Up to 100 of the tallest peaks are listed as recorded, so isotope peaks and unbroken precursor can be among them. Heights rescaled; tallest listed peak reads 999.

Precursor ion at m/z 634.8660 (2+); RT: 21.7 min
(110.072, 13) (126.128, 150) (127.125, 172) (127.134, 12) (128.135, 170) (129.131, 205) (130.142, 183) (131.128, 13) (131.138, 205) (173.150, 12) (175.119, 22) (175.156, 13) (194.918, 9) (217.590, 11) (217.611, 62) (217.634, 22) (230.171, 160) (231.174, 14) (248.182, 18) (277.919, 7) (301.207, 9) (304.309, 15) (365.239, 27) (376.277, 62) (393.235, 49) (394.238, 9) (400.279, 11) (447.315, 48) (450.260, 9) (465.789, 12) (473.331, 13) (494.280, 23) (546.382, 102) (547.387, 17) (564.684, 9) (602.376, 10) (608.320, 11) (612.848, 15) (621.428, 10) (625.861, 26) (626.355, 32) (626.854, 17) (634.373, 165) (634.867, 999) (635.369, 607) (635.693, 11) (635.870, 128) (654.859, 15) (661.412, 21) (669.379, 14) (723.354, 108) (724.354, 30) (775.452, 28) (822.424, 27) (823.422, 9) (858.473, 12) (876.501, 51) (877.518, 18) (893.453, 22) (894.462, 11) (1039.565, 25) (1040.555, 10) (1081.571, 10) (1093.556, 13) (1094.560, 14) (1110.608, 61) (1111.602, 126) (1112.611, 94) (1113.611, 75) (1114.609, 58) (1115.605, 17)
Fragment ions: 376.277 y(1) +K[TMT6plex], 447.315 y(2) +A, 546.382 y(3) +V, 661.412 y(4) +D, 775.452 y(5) +N, 876.501 y(6) +T, 393.235 b(1) +[TMT6plex]-Y, 494.280 b(2) +T, 608.320 b(3) +N, 723.354 b(4) +D, 822.424 b(5) +V, 893.453 b(6) +A, 365.239 a(1), 625.861 parent-18^2+, 626.355 parent-17^2+, 634.867 parent^2+, 230.171 whole tag, 126.128 tag reporter, 127.125 tag reporter, 127.134 tag reporter, 128.135 tag reporter, 129.131 tag reporter, 130.142 tag reporter, 131.138 tag reporter, 231.174 whole tag iso1, 394.238 b(1) iso1, 547.387 y(3) iso1, 626.854 parent-17^2+ iso1, 635.369 parent^2+ iso1, 635.870 parent^2+ iso2, 724.354 b(4) iso1, 823.422 b(5) iso1, 894.462 b(6) iso1
Leading candidate: [TMT6plex]-YTNDVAK[TMT6plex] [firm, 99%]
PTMs: a TMT 6/10/11-plex tag on the N-terminus and a TMT 6/10/11-plex tag on K7 | Elemental formula: C51[13C]8H95N11[15N]2O17 | Monoisotopic mass: 1267.7178 Da | Share of listed intensity explained: 78% | Backbone bonds with an ion: 6 of 6 | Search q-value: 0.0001 | Protein: Endosome-lysosome associated apoptosis and autophagy regulator 1 (Elapor1, F1MAB2) | Location: 565-571 | Taxon: Rattus norvegicus | Observed mass: 1267.717 Da | Stretches of unproven order: none

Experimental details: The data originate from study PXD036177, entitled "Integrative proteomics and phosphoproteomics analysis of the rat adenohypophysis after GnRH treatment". The sample is from Rattus norvegicus. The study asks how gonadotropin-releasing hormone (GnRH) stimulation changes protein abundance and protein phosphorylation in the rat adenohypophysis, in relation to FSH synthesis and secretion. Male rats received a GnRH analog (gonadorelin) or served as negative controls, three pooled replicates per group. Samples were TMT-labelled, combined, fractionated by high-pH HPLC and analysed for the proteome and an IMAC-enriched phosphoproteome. Sample conditions: material: adenohypophysis; multiplexed conditions: negative control and GnRH (gonadorelin) treated. Protein cleavage by trypsin. MS/MS on Q Exactive HF, fragmentation by HCD.